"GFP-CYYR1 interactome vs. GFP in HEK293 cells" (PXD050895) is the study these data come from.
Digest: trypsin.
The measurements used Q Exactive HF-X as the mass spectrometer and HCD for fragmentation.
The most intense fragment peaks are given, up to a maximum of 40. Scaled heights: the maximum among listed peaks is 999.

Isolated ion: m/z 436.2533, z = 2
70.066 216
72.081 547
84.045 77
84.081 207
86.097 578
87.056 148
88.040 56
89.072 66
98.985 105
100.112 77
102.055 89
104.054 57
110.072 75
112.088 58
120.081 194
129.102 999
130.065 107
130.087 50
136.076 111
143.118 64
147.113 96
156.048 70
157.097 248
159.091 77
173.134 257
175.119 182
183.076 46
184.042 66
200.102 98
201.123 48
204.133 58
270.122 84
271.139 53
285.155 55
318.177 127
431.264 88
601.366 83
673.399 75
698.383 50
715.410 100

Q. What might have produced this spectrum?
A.
1. GVNGLINGK (prob. 0.99)

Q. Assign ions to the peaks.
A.
147.113 → y1
204.133 → y2
318.177 → y3
431.264 → y4
601.366 → y6
715.410 → y7
157.097 → b2
271.139 → b3
130.087 → y1-NH3
698.383 → y7-NH3
129.102 → a2
285.155 → internal NGL
72.081 → Imm-V
84.081 → Imm-K-NH3
86.097 → Imm-L/I
87.056 → Imm-N